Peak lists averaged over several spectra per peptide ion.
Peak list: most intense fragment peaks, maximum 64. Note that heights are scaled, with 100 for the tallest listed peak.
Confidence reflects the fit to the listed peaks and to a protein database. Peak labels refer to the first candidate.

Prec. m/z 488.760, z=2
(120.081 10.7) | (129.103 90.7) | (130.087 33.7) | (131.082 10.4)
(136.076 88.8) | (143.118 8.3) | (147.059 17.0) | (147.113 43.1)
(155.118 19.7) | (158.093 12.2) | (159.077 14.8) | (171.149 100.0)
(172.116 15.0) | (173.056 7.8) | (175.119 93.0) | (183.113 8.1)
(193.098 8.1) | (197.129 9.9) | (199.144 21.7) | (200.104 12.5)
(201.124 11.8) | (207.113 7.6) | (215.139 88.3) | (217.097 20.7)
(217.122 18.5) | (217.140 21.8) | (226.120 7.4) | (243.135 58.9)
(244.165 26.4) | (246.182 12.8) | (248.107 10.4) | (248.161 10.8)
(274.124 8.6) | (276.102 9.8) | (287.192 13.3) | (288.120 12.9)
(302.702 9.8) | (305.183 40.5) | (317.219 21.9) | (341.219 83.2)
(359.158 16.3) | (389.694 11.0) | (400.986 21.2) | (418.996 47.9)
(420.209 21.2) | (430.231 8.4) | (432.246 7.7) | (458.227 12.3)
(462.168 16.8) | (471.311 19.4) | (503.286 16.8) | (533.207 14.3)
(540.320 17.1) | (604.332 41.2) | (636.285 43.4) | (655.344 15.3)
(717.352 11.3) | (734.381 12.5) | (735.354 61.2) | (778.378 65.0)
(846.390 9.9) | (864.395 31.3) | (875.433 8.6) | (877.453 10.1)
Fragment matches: 147.113 y1 +K | 246.182 y2 +V | 317.219 y3 +A | 432.246 y4 +D | 503.286 y5 +A | 604.332 y6 +T | 778.378 y7 +M[+43.0058] | 389.694 y7++ | 877.453 y8 +V | 199.144 b2 +VV | 129.103 y1-H2O | 130.087 y1-NH3 | 171.149 a2 | 288.120 internal TAD | 359.158 internal TADA | 462.168 internal M[+43.0058]TAD
Candidates:
1. VVM[+43.0058]TADAVK	firm
Chemical formula: C41H73N11O14S
Theoretical neutral mass: 975.5059 Da
Intensity explained: 31%
Bonds covered: 8 of 8
From protein: Large ribosomal subunit protein uL4 (rplD, P60723)
Position in protein: 186-194
Organism: Escherichia coli

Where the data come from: The sample was prepared from Escherichia coli. Ions fragmented via HCD.